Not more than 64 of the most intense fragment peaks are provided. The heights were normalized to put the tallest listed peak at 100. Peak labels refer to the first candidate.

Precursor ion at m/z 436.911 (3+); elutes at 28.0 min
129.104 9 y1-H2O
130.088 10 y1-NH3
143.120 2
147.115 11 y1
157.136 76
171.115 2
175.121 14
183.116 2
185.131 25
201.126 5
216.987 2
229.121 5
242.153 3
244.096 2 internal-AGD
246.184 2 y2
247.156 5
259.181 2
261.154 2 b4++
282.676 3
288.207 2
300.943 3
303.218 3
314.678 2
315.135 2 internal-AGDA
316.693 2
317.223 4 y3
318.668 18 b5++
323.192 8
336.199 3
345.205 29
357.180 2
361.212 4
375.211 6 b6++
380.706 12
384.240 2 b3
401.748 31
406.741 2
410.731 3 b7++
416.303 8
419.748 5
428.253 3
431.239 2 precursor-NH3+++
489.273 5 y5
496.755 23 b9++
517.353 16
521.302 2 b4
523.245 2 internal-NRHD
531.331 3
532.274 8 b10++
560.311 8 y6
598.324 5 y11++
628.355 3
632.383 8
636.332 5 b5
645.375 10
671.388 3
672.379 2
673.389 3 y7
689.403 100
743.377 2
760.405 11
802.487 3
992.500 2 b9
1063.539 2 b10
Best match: LNRHDLAGDAVK - 0.99
Elemental formula: C55H93N19O18
Matched intensity: 24%
Backbone bonds with an ion: 9 of 11
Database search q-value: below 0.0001
Residues the ladder does not order: N2-R3, G8-D9
Further peaks fit a co-eluting peptide: ALGDTIKR, 2+, precursor 437.27. Ions: y1 175.12, b2 185.13, b3 242.15, y2 303.22, b4 357.18, y3 416.30, y4 517.35, y5 632.38, y6 689.40, y7 802.49

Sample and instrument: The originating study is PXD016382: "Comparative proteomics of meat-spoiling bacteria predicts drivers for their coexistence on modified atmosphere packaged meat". Conditions of this sample: material: bacterial cells; medium: meat simulation medium; time: exponential growth phase. Proteolytic enzyme: trypsin. Instrument = Q Exactive HF-X; fragmentation = HCD.